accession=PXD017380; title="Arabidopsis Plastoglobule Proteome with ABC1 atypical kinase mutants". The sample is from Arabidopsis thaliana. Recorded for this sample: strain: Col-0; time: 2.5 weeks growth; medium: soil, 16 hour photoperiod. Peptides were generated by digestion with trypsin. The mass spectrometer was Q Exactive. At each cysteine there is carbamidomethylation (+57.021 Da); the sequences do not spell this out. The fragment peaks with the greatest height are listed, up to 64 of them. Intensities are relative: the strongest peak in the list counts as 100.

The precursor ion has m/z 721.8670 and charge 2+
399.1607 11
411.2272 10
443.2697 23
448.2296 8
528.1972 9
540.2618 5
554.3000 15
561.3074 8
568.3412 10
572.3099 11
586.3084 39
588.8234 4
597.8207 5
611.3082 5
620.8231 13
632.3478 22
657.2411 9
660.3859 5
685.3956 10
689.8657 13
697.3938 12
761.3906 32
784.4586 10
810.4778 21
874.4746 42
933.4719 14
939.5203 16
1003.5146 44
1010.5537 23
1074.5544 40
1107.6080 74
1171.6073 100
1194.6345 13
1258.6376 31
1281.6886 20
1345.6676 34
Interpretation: PSSPAELESLMGPK (45%) / PSSPAELEALM[+15.9949]GPK (40%) / other (15%)
The fragments do not clearly separate these candidates.
Neutral mass: 1441.719 Da
Assigned peaks, assuming the first: 632.3478 y6, 761.3906 y7, 874.4746 y8, 1003.5146 y9, 1074.5544 y10, 1171.6073 y11, 586.3084 y11++, 1258.6376 y12, 1345.6676 y13, 620.8231 y12-H2O++, 411.2272 internal-PAEL